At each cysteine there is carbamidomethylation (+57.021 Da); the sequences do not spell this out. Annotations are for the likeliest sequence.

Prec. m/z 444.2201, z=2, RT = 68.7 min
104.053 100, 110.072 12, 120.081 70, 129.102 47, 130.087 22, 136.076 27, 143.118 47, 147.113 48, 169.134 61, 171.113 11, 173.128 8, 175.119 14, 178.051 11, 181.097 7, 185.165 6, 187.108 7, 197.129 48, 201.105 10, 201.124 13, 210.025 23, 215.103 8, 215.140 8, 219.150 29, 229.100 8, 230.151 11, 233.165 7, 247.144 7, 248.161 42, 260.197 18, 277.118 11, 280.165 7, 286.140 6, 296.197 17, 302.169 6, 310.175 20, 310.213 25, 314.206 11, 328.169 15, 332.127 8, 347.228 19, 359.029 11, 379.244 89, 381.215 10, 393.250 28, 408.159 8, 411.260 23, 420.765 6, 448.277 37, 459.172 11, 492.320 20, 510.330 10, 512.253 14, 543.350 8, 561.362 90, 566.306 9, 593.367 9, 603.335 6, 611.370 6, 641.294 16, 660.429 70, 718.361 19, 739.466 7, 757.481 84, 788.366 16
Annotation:
mz,ion
147.113,y1
310.175,y2
381.215,y3
512.253,y4
641.294,y5
788.366,y6
247.144,b2
129.102,y1-H2O
130.087,y1-NH3
219.150,a2
332.127,int. EMA
408.159,int. FEM
104.053,imm. M
120.081,imm. F
136.076,imm. Y
Proposed peptides: {"VFEMAYK": "very high"}
Share of listed intensity explained: 30%
Cleavages seen: 6 of 6
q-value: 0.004
Neutral mass: 886.426 Da

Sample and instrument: Sample species: Dreissena rostriformis bugensis. Sample conditions: material: digestive gland. Enzyme: trypsin. Recorded on Q Exactive HF-X.